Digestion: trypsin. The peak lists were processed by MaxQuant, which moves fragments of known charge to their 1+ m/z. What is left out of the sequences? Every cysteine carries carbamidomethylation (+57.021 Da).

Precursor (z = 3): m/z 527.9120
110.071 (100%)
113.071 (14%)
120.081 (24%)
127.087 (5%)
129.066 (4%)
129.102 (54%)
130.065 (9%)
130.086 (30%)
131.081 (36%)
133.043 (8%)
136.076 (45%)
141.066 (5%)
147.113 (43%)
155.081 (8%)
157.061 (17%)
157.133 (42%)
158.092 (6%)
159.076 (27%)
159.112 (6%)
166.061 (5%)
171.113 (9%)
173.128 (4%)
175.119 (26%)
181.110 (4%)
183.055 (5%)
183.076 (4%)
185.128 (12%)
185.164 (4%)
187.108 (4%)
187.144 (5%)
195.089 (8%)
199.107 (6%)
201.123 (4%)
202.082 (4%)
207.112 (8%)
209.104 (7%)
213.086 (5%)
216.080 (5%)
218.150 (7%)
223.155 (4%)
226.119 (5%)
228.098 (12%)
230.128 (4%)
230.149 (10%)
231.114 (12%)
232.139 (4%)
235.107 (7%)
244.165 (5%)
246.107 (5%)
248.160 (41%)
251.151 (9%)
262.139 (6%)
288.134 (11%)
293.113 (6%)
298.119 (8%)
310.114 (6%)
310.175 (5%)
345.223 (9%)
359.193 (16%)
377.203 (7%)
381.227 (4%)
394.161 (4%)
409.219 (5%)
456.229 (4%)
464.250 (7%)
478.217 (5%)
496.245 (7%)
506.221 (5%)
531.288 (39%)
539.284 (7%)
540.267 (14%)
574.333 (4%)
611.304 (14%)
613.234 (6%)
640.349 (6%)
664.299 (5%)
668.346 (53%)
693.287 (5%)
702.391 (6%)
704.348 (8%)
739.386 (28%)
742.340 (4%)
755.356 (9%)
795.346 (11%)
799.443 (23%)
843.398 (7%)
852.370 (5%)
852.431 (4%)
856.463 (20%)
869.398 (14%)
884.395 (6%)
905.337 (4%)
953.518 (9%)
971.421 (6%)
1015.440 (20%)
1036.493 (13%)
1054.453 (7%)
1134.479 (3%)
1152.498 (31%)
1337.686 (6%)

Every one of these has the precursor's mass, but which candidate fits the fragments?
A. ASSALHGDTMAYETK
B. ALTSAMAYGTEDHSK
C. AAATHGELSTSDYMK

Option A.

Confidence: 99%
Peak identities: 147.113 = y1+; 248.160 = y2+; 377.203 = y3+; 540.267 = y4+; 611.304 = y5+; 742.340 = y6+; 843.398 = y7+; 1015.440 = y9+; 1152.498 = y10+; 159.076 = b2+; 246.107 = b3+; 971.421 = b10+; 129.102 = y1-H2O+; 130.086 = y1-NH3+; 230.149 = y2-H2O+; 359.193 = y3-H2O+; 1134.479 = y10-H2O+; 141.066 = b2-H2O+; 228.098 = b3-H2O+; 131.081 = a2+; 310.114 = int(HGD); 394.161 = int(YET); 409.219 = int(SALH); 110.071 = H immonium; 136.076 = Y immonium